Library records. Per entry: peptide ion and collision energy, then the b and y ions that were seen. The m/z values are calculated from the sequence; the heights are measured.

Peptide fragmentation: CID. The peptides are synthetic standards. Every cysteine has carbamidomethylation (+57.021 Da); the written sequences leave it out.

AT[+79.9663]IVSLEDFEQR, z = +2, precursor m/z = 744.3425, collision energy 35
253.058 1.0 b2
303.178 8.0 y2
366.142 4.0 b3
432.220 16.0 y3
465.211 21.0 b4
468.725 2.0 y7++
512.241 2.0 y8++
552.243 2.0 b5
561.775 1.0 y9++
579.289 18.0 y4
618.317 5.0 y10++
665.327 5.0 b6
694.315 46.0 y5
708.824 6.0 y11++
794.370 3.0 b7
823.358 71.0 y6
909.396 4.0 b8
936.442 23.0 y7
1023.474 100.0 y8
1056.465 3.0 b9
1122.543 27.0 y9
1185.508 2.0 b10
1235.627 2.0 y10
1313.566 2.0 b11

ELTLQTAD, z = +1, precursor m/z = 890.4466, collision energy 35
344.182 2.0 b3
434.188 11.0 y4
457.266 5.0 b4
547.272 10.0 y5
585.324 25.0 b5
648.320 10.0 y6
686.372 34.0 b6
757.409 100.0 b7
761.404 2.0 y7

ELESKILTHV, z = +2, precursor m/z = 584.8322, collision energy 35
243.134 10.0 b2
255.145 22.0 y2
294.155 1.0 b5++
350.697 3.0 b6++
356.193 34.0 y3
372.177 6.0 b3
399.248 13.0 y7++
407.239 2.0 b7++
457.763 6.0 b8++
459.209 4.0 b4
463.769 9.0 y8++
469.277 34.0 y4
520.311 30.0 y9++
526.293 100.0 b9++
700.388 12.0 b6
710.456 12.0 y6
797.488 36.0 y7
813.472 16.0 b7
914.519 14.0 b8
926.531 32.0 y8
1039.615 7.0 y9
1051.578 2.0 b9

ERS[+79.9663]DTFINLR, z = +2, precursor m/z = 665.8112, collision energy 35
286.151 3.0 b2
288.203 4.0 y2
335.116 1.0 b5++
382.227 3.0 y6++
402.246 8.0 y3
439.740 2.0 y7++
453.149 3.0 b3
465.192 100.0 b7++
515.330 8.0 y4
522.213 3.0 b8++
523.239 2.0 y8++
568.176 7.0 b4
578.755 7.0 b9++
601.290 32.0 y9++
763.446 8.0 y6
816.292 2.0 b6
878.473 4.0 y7
929.376 2.0 b7
1045.471 1.0 y8
1156.503 2.0 b9